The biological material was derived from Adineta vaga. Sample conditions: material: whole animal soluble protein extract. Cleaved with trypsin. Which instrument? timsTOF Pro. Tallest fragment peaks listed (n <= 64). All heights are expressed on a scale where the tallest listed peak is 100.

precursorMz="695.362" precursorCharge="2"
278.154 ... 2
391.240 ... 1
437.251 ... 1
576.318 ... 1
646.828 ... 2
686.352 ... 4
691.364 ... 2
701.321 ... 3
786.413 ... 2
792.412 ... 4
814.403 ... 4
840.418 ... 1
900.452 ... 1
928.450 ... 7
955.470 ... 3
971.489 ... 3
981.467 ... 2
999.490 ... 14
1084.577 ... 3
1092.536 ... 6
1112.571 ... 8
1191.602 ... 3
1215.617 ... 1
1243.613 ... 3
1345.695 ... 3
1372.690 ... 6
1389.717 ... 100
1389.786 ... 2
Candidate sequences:
#1 TERGEQLNALMK, 0.99
Formula: C57H100N18O20S
Theoretical neutral mass: 1388.7082 Da
Precursor neutral mass: 1388.709 Da
Residues whose order the peaks leave open: T1-Q6
Fragment ions:
278.15  y2
391.24  y3
576.32  y5
686.35  parent-H2O++
701.32  b6
786.41  a7
814.40  b7
900.45  a8
928.45  b8
971.49  a9
981.47  b9-H2O
999.49  b9
1084.58  a10
1112.57  b10
1215.62  a11
1243.61  b11
1389.72  parent